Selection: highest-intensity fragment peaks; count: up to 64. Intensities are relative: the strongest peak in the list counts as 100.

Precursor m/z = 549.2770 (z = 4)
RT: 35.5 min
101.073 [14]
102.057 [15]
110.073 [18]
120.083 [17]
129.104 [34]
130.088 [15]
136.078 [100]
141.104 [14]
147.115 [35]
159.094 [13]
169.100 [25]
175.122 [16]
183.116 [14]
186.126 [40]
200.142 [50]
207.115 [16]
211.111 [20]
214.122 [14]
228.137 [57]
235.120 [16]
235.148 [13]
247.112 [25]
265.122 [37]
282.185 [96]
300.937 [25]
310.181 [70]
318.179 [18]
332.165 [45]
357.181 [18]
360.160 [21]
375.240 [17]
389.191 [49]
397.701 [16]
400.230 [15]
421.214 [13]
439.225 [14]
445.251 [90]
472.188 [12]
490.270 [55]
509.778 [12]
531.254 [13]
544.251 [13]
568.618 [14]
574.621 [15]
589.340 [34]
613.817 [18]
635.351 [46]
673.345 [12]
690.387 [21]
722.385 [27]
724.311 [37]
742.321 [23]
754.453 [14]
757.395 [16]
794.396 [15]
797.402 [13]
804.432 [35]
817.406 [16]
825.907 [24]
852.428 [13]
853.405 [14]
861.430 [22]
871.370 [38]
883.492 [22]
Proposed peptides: no reliable match

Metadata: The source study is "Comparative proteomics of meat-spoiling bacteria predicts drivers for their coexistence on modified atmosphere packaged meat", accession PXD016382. Sample details: material: bacterial cells; medium: meat simulation medium; time: exponential growth phase. Protease for the digest: trypsin. Acquisition: HCD on Q Exactive HF-X.